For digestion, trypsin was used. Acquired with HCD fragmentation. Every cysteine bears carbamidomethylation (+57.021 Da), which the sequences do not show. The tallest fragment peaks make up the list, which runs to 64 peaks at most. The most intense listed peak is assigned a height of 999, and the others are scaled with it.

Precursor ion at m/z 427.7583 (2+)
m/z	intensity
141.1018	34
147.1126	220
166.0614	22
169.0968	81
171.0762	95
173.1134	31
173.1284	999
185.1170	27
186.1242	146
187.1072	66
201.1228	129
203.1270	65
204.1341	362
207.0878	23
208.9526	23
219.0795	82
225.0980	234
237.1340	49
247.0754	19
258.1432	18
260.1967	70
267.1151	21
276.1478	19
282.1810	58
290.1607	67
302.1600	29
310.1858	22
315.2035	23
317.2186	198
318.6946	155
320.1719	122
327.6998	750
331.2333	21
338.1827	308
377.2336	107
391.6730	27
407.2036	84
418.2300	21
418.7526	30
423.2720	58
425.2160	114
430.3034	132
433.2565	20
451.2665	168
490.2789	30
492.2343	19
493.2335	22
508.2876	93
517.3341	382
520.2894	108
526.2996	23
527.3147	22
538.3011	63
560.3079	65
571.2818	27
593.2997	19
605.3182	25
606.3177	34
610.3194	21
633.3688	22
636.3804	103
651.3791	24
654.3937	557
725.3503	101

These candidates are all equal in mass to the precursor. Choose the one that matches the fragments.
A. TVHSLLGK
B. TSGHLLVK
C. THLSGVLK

TVHSLLGK, listed as A. How many b and y ions match? 13 for A, 2 for B and 3 for C.

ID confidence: near certain, 99%
Peak annotations: 173.1284: a2 | 327.6998: y6^2 | 654.3937: y6 | 517.3341: y5 | 204.1341: y2 | 338.1827: b3 | 225.0980: internal-HS | 147.1126: y1 | 317.2186: y3 | 451.2665: internal-HSLL | 318.6946: y6-H2O^2 | 186.1242: y2-H2O | 430.3034: y4 | 201.1228: b2 | 320.1719: b3-H2O | 425.2160: b4 | 520.2894: b5-H2O | 377.2336: y7^2 | 636.3804: y6-H2O | 407.2036: b4-H2O | 187.1072: y2-NH3 | 538.3011: b5 | 237.1340: internal-VH | 418.7526: precursor-H2O^2 | 651.3791: b6 | 207.0878: internal-HS-H2O | 310.1858: a3 | 633.3688: b6-H2O